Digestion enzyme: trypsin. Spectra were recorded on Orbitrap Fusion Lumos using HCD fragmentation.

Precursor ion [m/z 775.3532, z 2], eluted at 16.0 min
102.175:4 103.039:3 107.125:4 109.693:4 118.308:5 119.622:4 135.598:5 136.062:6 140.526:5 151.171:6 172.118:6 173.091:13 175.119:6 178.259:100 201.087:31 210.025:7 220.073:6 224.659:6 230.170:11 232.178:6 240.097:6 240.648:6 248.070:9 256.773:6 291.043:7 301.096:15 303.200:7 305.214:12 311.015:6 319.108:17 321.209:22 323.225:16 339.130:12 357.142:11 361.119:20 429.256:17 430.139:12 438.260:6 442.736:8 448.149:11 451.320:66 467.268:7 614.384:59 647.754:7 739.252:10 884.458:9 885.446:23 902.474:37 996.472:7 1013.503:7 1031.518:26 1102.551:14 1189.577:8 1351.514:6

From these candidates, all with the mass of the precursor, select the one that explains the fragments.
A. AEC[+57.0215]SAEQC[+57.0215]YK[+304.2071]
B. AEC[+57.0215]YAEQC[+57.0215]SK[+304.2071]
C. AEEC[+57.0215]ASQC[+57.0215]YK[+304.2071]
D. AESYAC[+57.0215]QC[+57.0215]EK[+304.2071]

A. Series b and y, matched ions: 9 for A, 4 for B, 4 for C and 2 for D.

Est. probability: 0.99
Matched peaks: {"a2": 173.09, "b2": 201.09, "C[+57.0215]S-CO internal": 220.07, "C[+57.0215]S internal": 248.07, "C[+57.0215]SA-H2O internal": 301.10, "cleaved tag": 305.21, "C[+57.0215]SA internal": 319.11, "b3": 361.12, "b4-H2O": 430.14, "b4": 448.15, "y1": 451.32, "y2": 614.38, "y4-H2O": 884.46, "y4-NH3": 885.45, "y4": 902.47, "y5-H2O": 1013.50, "y5": 1031.52, "y6": 1102.55, "y7": 1189.58}